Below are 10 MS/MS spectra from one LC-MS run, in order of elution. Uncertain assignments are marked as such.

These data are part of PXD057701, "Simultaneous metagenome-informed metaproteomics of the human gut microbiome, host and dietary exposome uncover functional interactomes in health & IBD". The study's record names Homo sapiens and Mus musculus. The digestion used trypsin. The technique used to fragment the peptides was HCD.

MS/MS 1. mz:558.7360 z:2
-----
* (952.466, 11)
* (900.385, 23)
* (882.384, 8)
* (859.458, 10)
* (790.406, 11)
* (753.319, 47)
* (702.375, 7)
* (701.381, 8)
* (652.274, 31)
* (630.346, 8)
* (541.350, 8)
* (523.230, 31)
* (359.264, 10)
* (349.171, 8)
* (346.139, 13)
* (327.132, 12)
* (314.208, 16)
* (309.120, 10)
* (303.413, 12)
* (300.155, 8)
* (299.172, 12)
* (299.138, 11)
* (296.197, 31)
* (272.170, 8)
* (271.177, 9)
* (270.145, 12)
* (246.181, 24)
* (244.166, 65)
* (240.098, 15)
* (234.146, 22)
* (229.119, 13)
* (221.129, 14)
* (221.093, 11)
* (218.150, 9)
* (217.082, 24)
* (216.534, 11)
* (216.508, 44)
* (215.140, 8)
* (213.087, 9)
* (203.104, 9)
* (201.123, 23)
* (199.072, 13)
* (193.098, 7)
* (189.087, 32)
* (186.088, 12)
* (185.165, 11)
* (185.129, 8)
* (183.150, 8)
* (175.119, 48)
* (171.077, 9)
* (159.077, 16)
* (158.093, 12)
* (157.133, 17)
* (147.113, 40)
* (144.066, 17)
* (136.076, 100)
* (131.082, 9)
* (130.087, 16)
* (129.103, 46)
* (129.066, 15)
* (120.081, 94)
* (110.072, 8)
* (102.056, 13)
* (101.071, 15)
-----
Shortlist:
1. DTFTESC(+57.02)TR (very high, 99%)
Chemical formula: C44H69N13O19S
Explained peaks: {"Imm-F": 120.081, "y1": 175.119, "y6": 753.319, "a2": 189.087, "y4": 523.230, "y5": 652.274, "b2": 217.082, "y7": 900.385, "b3-18": 346.139, "Imm-E": 102.056, "b2-18": 199.072, "y1-17": 158.093, "y7-18": 882.384}

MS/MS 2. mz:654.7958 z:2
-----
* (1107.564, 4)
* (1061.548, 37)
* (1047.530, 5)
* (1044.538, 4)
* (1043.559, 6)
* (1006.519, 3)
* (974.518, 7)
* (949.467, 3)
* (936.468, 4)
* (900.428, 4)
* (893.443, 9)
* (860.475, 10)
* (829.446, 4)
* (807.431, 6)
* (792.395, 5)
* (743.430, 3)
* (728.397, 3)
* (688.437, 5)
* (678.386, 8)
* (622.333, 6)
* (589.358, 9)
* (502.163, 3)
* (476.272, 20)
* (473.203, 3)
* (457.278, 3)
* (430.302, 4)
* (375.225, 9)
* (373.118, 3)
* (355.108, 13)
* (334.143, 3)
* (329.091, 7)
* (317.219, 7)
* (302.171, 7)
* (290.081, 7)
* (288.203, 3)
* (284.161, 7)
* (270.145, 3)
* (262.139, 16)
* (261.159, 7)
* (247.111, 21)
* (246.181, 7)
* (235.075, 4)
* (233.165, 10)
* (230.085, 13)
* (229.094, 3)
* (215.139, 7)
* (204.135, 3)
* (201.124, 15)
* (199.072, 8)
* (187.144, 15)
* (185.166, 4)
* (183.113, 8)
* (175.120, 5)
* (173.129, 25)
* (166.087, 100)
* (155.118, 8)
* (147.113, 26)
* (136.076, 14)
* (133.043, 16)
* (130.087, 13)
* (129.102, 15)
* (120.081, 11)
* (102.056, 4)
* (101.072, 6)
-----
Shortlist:
1. (-17.03)-QTC(+57.02)EETM(+15.99)LAVK (very high, 99%)
Chemical formula: C53H89N13O21S2
Explained peaks: {"y1": 147.113, "Imm-C(cam)": 133.043, "y1-18": 129.102, "y1-17": 130.087, "b3-18": 355.108, "y6": 678.386, "y2": 246.181, "y3": 317.219, "y7": 807.431, "Imm-Q": 101.072, "y8": 936.468, "y4": 430.302, "Imm-E": 102.056, "y7-64": 743.430, "b4": 502.163, "b3": 373.118}

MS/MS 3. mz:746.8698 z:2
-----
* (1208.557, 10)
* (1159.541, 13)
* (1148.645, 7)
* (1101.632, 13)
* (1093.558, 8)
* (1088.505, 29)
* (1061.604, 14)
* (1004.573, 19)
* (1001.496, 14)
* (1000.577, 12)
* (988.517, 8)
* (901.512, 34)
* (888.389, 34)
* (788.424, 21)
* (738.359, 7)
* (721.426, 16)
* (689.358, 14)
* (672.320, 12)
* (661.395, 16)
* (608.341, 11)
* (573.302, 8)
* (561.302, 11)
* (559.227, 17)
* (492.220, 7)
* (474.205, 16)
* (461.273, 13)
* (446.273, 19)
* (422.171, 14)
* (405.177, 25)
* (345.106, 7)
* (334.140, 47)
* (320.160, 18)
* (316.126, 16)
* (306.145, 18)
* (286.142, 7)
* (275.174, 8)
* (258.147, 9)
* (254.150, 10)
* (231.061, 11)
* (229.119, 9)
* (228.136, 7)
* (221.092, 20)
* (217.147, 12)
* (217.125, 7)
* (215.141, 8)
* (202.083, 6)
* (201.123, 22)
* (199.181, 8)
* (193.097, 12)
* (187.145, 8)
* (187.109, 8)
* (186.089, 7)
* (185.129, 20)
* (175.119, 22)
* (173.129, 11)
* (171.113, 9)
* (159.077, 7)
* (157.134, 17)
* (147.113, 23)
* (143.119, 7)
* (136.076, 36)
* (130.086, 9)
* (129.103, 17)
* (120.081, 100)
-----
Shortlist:
1. DDNSGPSVLFSVQK (very high, 99%)
Chemical formula: C64H101N17O24
Explained peaks: {"Imm-F": 120.081, "y1": 147.113, "y9": 1004.573, "y1-18": 129.103, "y6": 721.426, "y10": 1061.604, "y13(2+)": 689.358, "y4": 461.273, "y5": 608.341, "b2": 231.061, "y2-17": 258.147, "y1-17": 130.086, "y2": 275.174, "y11": 1148.645, "precursor-17(2+)": 738.359, "b3": 345.106}

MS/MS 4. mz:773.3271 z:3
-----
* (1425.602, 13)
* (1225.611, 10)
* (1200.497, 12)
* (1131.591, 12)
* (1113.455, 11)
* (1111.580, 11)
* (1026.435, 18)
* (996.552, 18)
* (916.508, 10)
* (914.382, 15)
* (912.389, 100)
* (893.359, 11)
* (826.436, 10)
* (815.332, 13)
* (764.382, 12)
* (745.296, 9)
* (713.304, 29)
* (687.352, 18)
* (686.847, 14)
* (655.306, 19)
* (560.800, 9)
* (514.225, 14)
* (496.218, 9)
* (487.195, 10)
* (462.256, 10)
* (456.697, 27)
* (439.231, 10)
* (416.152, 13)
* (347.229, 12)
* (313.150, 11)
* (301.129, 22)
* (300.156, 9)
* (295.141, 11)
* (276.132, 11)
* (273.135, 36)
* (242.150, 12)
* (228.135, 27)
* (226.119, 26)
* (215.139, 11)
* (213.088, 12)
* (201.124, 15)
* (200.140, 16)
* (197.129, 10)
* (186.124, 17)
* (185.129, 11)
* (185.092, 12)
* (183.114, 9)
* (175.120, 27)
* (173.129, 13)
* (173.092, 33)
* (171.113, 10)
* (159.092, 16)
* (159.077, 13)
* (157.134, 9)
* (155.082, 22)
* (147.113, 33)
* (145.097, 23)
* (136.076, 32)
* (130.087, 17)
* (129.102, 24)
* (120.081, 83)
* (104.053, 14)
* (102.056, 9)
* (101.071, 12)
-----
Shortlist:
1. NWDAAFGMPGASSNPC(+57.02)SETYR (very high, 99%)
Chemical formula: C98H140N28O34S2
Explained peaks: {"y7": 912.389, "Imm-F": 120.081, "a2": 273.135, "Imm-Y": 136.076, "y13(2+)": 713.304, "y7(2+)": 456.697, "y1": 175.120, "int. PGA": 226.119, "int. PG": 155.082, "b2": 301.129, "y5": 655.306, "y8": 1026.435, "Imm-W": 159.092, "Imm-M": 104.053, "int. PGASSN": 514.225, "y6": 815.332, "b3": 416.152, "int. AS": 159.077, "y13": 1425.602, "y10": 1200.497, "b8": 893.359, "y9": 1113.455, "int. PGAS": 313.150, "int. AFG": 276.132, "y3": 439.231, "b4": 487.195, "b7-17": 745.296, "Imm-E": 102.056}

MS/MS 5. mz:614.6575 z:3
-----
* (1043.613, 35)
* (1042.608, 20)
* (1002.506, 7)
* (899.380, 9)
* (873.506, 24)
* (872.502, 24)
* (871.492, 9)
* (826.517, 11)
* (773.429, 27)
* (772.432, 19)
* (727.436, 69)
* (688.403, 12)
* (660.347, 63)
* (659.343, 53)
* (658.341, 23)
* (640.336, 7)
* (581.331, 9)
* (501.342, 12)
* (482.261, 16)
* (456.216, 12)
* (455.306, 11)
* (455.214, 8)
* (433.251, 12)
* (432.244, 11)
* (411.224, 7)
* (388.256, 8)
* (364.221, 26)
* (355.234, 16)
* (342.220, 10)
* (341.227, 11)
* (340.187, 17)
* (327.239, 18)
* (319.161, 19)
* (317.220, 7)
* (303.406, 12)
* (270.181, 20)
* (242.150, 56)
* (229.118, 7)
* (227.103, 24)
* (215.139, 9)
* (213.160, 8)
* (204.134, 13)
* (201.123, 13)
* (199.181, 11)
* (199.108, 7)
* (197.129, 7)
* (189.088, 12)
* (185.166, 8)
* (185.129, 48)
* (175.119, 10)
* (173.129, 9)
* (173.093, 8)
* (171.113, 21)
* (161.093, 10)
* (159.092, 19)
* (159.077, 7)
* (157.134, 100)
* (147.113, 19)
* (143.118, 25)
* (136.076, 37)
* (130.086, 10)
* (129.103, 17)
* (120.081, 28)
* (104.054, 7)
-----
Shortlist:
1. TSSFTEYTVVPEIAAVK (high, 90%)
Chemical formula: C84H132N18O28
Explained peaks: {"y7": 727.436, "int. AAV": 242.150, "Imm-Y": 136.076, "Imm-F": 120.081, "y7(2+)": 364.221, "y1": 147.113, "y1-18": 129.103, "int. PEI": 340.187, "int. PEIAA": 482.261, "int. IAAV": 355.234, "b2": 189.088, "y5": 501.342, "y1-17": 130.086, "a2": 161.093, "int. PEIAAV": 581.331, "b8-18": 899.380, "y4": 388.256, "int. PEIA": 411.224, "y3": 317.220}

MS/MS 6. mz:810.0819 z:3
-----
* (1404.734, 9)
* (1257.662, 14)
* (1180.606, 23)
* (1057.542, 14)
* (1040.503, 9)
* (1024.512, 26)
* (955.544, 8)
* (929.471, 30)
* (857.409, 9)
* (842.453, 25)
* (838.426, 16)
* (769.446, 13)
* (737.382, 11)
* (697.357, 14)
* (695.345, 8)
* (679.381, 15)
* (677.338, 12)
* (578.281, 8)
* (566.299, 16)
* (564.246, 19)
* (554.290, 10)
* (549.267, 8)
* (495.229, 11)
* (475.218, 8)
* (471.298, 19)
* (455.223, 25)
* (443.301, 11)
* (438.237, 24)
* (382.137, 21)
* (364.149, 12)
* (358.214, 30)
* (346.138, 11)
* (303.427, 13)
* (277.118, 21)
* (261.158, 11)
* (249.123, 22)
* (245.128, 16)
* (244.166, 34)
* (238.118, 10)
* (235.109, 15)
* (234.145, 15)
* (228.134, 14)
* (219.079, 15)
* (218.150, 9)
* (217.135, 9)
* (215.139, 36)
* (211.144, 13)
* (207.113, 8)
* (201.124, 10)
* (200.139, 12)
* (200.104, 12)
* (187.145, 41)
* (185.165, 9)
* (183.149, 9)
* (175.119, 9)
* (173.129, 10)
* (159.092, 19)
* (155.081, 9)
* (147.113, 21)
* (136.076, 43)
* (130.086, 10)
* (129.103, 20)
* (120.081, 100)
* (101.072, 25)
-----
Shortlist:
1. M(+15.99)AYLSIPGTAQVGVWTYNLEAK (high, 90%)
Chemical formula: C111H170N26O33S
Explained peaks: {"Imm-Y": 136.076, "y8": 1024.512, "Imm-Q": 101.072, "int. PGTAQ": 455.223, "y10": 1180.606, "y1": 147.113, "b3": 382.137, "y1-18": 129.103, "Imm-W": 159.092, "b5-18": 564.246, "y7": 838.426, "b2": 219.079, "y2-18": 200.139, "b6-18": 677.338, "b4": 495.229, "y6": 737.382, "y2-17": 201.124, "int. PGTAQV": 554.290, "y1-17": 130.086, "b14": 1404.734, "b2-64": 155.081, "y2": 218.150, "b6": 695.345}
Apparently also in the isolation window: FESFFLSSTQAQQSYLQGFSK, 3+, precursor 810.73. Ions: y2 234.145, b2 277.118, b3 364.149, y4 438.237, y5 566.299, y6 679.381, y8 929.471

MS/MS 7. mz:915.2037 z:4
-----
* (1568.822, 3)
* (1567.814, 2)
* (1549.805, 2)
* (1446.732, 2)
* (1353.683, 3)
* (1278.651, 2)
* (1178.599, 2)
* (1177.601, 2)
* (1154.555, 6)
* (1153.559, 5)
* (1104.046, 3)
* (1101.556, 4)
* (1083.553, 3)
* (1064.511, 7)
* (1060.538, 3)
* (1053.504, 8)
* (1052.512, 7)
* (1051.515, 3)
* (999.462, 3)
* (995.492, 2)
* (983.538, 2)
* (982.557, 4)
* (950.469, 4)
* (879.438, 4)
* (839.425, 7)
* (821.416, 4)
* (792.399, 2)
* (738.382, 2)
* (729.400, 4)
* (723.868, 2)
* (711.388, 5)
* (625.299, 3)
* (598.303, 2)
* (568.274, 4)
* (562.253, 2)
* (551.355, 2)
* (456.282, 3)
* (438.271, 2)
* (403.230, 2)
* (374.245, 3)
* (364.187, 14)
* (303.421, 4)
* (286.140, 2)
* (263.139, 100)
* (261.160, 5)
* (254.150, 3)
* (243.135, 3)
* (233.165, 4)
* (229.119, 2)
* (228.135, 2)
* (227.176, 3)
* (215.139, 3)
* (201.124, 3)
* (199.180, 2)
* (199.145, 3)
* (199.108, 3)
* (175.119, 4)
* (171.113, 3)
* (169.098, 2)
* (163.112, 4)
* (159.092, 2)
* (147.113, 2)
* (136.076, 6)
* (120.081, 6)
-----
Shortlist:
1. FLLYTNENPNNYQIISATDPATINASNFQLDR (high, 90%)
Chemical formula: C162H245N43O54
Explained peaks: {"y9": 1064.511, "Imm-Y": 136.076, "Imm-F": 120.081, "b2": 261.160, "y7": 879.438, "y1": 175.119, "a2": 233.165, "y8": 950.469, "b3": 374.245, "y13": 1446.732, "y3": 403.230, "y10 isotope": 1178.599, "b8": 995.492, "y6": 792.399, "y11": 1278.651, "y10": 1177.601, "y13(2+)": 723.868}

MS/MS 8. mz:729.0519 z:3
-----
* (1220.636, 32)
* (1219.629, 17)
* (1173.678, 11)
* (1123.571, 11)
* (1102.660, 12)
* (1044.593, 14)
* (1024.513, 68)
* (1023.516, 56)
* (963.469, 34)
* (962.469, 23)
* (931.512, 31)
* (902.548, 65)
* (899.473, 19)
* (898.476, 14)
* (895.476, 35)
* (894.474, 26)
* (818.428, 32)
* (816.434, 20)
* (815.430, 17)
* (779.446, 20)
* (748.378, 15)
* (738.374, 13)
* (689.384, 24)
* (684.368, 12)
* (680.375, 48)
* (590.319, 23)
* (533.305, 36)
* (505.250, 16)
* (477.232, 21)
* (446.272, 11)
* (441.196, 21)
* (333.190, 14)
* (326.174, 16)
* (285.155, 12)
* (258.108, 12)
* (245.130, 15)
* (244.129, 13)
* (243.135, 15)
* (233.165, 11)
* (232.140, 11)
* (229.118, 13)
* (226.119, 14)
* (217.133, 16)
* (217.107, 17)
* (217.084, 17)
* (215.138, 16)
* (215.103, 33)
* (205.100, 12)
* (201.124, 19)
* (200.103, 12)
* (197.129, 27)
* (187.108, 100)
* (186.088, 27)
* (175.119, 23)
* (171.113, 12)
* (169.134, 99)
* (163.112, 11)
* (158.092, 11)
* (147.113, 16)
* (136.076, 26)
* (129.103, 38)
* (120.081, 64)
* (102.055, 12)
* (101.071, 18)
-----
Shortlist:
1. NAQELTVAQGEILEVLDQSK (high, 90%)
Chemical formula: C93H157N25O35
Explained peaks: {"y1-18": 129.103, "y7": 818.428, "y8": 931.512, "b2": 186.088, "y6": 689.384, "y5": 590.319, "y4": 477.232, "Imm-Q": 101.071, "y1": 147.113, "y9": 1044.593, "b7-18": 738.374, "Imm-E": 102.055, "a2": 158.092}

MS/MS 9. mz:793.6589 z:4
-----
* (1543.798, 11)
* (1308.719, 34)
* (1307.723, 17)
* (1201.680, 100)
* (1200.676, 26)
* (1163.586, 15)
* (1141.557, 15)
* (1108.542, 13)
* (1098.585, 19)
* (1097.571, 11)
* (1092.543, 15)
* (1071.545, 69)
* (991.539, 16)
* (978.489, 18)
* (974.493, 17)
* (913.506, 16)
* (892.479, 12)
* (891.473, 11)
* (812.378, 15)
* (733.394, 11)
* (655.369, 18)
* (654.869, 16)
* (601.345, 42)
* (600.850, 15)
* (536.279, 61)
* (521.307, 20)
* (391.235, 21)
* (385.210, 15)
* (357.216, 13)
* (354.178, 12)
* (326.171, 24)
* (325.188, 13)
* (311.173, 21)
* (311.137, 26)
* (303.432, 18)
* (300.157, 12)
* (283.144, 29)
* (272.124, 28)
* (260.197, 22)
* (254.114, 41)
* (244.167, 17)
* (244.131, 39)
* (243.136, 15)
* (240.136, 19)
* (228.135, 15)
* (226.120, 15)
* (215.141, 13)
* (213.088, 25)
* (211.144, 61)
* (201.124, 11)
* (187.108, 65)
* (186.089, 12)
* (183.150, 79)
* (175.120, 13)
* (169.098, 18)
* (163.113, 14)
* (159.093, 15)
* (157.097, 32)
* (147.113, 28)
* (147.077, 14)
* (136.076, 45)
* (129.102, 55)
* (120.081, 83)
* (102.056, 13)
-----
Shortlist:
1. TSSGGSFVATNVPAAAPIPDLFPPC(+57.02)QITDLK (low, 60%)
Explained peaks: {"Imm-F": 120.081, "y9": 1071.545, "y9(2+)": 536.279, "y1-18": 129.102, "y1": 147.113, "y2": 260.197, "y8": 974.493, "y3-18": 357.216, "b12": 1108.542, "y13": 1543.798}

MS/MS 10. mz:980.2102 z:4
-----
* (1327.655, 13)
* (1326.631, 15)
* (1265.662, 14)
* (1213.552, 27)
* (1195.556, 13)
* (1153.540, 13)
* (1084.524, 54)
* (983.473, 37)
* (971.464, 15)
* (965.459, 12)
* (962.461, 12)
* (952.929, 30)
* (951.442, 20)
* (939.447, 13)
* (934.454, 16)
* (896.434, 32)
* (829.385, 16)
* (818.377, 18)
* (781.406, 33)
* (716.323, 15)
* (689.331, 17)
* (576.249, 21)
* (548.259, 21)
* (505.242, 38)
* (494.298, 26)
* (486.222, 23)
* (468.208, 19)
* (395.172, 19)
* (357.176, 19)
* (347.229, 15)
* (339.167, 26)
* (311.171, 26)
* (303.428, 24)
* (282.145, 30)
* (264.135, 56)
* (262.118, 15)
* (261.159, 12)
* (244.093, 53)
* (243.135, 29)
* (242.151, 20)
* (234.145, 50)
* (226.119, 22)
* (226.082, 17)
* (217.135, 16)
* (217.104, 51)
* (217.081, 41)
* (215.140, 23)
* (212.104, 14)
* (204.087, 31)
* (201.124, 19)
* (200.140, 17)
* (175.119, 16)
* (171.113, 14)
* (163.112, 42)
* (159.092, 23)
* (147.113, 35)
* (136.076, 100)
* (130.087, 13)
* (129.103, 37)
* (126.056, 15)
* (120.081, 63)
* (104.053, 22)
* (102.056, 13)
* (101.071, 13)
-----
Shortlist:
1. ENLEFTMTNNGHTVSIDLPPSMYLETSDGTEFISK (high, 90%)
Chemical formula: C170H261N41O61S2
Explained peaks: {"Imm-Y": 136.076, "Imm-F": 120.081, "int. PPS-18": 264.135, "y10": 1084.524, "b2": 244.093, "y2": 234.145, "y9": 983.473, "y1-18": 129.103, "y1": 147.113, "y7": 781.406, "y8": 896.434, "int. PPS": 282.145, "int. LE": 243.135, "y11": 1213.552, "b3-18": 339.167, "y4": 494.298, "b4": 486.222, "int. LE-28": 215.140, "Imm-M": 104.053, "int. PPSMY": 576.249, "y17(2+)": 951.442, "b4-18": 468.208, "b3": 357.176, "int. TV": 201.124, "b2-18": 226.082, "int. PPSMYL": 689.331, "y12": 1326.631, "y3": 347.229, "b6-18": 716.323, "a1": 102.056, "y1-17": 130.087, "y11-18": 1195.556, "int. FI": 261.159, "y9-18": 965.459}